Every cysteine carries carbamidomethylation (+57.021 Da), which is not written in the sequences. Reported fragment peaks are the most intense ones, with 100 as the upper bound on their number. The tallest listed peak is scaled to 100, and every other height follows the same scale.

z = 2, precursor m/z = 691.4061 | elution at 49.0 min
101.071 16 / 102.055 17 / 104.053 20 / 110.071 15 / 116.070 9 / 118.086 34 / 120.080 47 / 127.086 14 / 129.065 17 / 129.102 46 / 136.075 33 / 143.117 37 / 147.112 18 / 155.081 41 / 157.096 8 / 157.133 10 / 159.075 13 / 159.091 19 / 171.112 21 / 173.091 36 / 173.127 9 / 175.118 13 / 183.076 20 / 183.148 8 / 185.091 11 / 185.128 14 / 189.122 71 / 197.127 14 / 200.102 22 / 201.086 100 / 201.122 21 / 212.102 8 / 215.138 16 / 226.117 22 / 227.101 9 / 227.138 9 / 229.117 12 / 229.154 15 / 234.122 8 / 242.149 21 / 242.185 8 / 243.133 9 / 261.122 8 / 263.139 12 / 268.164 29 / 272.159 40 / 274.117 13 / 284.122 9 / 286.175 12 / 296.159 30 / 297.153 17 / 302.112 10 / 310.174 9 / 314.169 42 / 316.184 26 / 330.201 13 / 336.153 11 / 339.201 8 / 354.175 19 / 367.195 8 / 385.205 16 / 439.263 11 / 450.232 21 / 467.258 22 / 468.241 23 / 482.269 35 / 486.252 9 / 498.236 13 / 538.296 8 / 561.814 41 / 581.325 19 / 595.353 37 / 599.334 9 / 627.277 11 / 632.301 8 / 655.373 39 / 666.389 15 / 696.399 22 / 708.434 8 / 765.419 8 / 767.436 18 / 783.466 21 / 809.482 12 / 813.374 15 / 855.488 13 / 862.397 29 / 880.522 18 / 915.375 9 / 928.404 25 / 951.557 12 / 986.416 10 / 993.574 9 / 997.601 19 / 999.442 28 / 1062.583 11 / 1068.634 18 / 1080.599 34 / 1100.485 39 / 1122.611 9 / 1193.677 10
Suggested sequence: EALATLKPQAGIAV
Estimated probability: 99%
Also possible: nothing close
Calculated mass: 1380.7977 Da | Precursor mass error: -0.0 ppm | Explained intensity: 37% | Cleavages seen: 9 of 13 | Precursor neutral mass: 1380.798 Da | Specificity: one end was not made by the enzyme
Identified fragments: imm(Q) 101.07, a1 102.06, y1 118.09, y2-18 171.11, a2 173.09, b2-18 183.08, y2 189.12, b2 201.09, internal AGI 242.15, a3 286.18, b3-18 296.16, internal PQA 297.15, b3 314.17, internal PQAG 354.18, b4-18 367.20, b4 385.21, internal PQAGI 467.26, b5-18 468.24, b5 486.25, internal PQAGIA 538.30, b6-18 581.33, b6 599.33, y7 655.37, y8 783.47, y10 997.60, b11-18 1062.58, y11 1068.63, b11 1080.60, b12 1193.68

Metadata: The sample is from Actinia fragacea. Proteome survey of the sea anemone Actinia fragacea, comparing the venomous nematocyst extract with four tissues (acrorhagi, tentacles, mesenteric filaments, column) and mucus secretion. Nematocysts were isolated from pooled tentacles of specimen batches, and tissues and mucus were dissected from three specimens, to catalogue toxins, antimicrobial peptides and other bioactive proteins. Sample details: extract: SDT buffer protein extract, trypsin digest. Peptides were generated by digestion with trypsin. Data were collected on Q Exactive HF.